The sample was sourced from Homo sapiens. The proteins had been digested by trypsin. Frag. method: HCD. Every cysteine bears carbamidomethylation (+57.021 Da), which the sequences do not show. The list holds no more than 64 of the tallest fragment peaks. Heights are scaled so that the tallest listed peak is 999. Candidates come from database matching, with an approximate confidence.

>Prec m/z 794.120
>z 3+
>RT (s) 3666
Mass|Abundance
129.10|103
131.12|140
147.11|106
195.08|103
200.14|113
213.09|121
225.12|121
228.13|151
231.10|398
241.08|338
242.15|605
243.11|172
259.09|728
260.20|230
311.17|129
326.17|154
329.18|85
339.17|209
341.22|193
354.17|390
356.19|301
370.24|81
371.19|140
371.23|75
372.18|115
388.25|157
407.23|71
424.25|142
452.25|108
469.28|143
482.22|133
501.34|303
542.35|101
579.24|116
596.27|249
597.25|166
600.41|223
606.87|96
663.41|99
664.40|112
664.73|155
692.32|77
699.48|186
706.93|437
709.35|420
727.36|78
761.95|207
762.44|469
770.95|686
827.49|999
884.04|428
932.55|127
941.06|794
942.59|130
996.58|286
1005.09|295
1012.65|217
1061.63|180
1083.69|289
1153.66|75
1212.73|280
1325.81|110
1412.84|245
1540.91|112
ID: EELQNLIQSLEAANKVVLQLK
Conf.: 0.99
Molecular formula: C105H182N28O34 | Protein match: COMM domain-containing protein 8 (COMMD8, Q9NX08) | Protein positions: 163-183 | Organism: Homo sapiens | Residues the ladder does not order: A13-K15
Ion assignments: y1-H2O+ 129.10 | y1+ 147.11 | internal NL-CO 200.14 | internal NL 228.13 | a2+ 231.10 | b2-H2O+ 241.08 | internal LQ 242.15 | internal QN 243.11 | b2+ 259.09 | y2+ 260.20 | internal IQS-H2O 311.17 | internal IQS 329.18 | internal NLI 341.22 | b3-H2O+ 354.17 | internal LQN 356.19 | y3-H2O+ 370.24 | internal ELQ 371.19 | y3-NH3+ 371.23 | b3+ 372.18 | y3+ 388.25 | internal LQNL 469.28 | b4-H2O+ 482.22 | y4+ 501.34 | y10++ 542.35 | b5-H2O+ 596.27 | b5-NH3+ 597.25 | y5+ 600.41 | y11++ 606.87 | y12++ 663.41 | y6+ 699.48 | y13++ 706.93 | b6-H2O+ 709.35 | b6+ 727.36 | y14-H2O++ 761.95 | y14-NH3++ 762.44 | y14++ 770.95 | y15++ 827.49 | y16++ 884.04 | y17-NH3++ 932.55 | y17++ 941.06 | y18-NH3++ 996.58 | y18++ 1005.09 | y9+ 1012.65 | y19++ 1061.63 | y10+ 1083.69 | y11+ 1212.73 | y12+ 1325.81 | y13+ 1412.84 | y14+ 1540.91